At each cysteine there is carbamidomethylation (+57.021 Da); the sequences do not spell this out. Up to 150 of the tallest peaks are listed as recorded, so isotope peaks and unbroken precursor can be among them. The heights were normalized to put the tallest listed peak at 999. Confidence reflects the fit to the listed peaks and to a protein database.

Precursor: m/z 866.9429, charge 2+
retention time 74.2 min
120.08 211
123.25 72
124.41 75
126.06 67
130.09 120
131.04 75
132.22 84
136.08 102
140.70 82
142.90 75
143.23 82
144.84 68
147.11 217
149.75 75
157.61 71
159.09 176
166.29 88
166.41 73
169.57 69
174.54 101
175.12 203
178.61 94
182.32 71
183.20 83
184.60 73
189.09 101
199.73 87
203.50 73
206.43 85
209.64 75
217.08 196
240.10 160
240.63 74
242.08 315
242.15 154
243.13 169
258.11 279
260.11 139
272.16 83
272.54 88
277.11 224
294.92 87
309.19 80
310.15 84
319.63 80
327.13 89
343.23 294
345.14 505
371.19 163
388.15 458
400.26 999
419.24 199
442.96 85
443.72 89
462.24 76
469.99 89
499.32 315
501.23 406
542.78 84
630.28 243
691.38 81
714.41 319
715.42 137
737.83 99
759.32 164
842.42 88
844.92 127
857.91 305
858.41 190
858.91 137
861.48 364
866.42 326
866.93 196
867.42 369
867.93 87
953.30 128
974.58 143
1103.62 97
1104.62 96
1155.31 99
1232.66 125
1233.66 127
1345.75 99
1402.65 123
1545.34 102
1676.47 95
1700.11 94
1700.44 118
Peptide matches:
1. (+43.01)-SEQLEELFSQVGPVK: secure, 99%
Modifications: carbamylation on the N-terminus
Formula: C76H121N19O27
Theoretical neutral mass: 1731.8679 Da
Bonds covered: 11 of 14
Organism: Homo sapiens
Peak annotations: imm(F) 120.08, y1-NH3 130.09, b1 131.04, y1 147.11, internal EQ-H2O 240.10, b2-H2O 242.08, internal QL 242.15, internal LE 243.13, internal EQ 258.11, y3 343.23, internal EQL 371.19, b3 388.15, y4 400.26, internal FSQV 462.24, y5 499.32, b4 501.23, b5 630.28, y7 714.41, b6 759.32, y8 861.48, y9 974.58, y10 1103.62, y10 M+1 1104.62, y11 1232.66, y11 M+1 1233.66, y12 1345.75

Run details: Species: Homo sapiens. Sample conditions: clinical group: histologically normal; time: adult; material: monocytes; extract: basic reversed-phase peptide fractionation; method: basic reversed-phase fractionation, LTQ Orbitrap Elite; fraction: 25. Digested with trypsin. Fragmentation method: HCD.